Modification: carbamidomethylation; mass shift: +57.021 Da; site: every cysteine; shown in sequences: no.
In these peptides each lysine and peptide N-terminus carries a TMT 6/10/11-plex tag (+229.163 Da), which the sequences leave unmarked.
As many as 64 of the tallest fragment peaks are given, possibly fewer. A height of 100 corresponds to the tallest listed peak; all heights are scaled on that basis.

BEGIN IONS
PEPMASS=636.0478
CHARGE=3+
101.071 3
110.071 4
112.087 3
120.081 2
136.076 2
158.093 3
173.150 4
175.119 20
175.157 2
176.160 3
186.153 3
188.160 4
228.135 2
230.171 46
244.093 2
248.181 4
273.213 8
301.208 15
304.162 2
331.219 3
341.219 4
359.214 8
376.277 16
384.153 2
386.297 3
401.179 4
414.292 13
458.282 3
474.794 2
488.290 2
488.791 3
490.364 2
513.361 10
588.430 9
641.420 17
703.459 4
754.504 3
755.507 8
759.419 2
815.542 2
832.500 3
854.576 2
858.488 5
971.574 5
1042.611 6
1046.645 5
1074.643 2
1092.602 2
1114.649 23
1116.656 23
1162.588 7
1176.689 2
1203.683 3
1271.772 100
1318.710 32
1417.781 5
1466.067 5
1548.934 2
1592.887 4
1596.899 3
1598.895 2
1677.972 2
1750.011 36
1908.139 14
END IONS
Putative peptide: EVKCVEDVLK 0.99
Molecular formula: C76[13C]12H151N16[15N]3O24S
Calculated monoisotopic mass: 1905.1214 Da
Precursor error: +0.1 ppm
Bonds covered: 9 of 9
From protein: Kinesin-like protein KIF2A (KIF2A, O00139)
Protein positions: 403-412
Measured neutral mass: 1905.122 Da
Stretches of unproven order: none
Marked peaks:
mz,ion
230.171,cleaved tag
1318.710,b7
376.277,y1
588.430,y3
359.214,b1
1417.781,b8
1046.645,a5
703.459,y4
832.500,y5
1203.683,b6
331.219,a1
458.282,b2
815.542,b3
1074.643,b5
488.290,b4^2

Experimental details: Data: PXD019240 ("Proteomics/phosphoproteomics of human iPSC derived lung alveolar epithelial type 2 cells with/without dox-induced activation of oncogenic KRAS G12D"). Sample organism: Homo sapiens. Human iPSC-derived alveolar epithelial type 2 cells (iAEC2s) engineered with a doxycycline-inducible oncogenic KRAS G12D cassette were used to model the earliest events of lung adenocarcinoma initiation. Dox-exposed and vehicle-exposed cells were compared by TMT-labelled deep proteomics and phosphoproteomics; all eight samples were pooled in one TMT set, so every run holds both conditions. Conditions of this sample: strain: iPSC line with NKX2-1 GFP and SFTPC tdTomato reporters; material: iPSC-derived alveolar epithelial type 2 cells; genotype: doxycycline-inducible KRAS G12D in AAVS1; extract: whole proteome; tmt mix: doxycycline vs vehicle. Cleavage enzyme: trypsin. Spectra from Q Exactive HF-X. Fragment peaks have been charge-reduced to 1+ wherever their charge could be determined.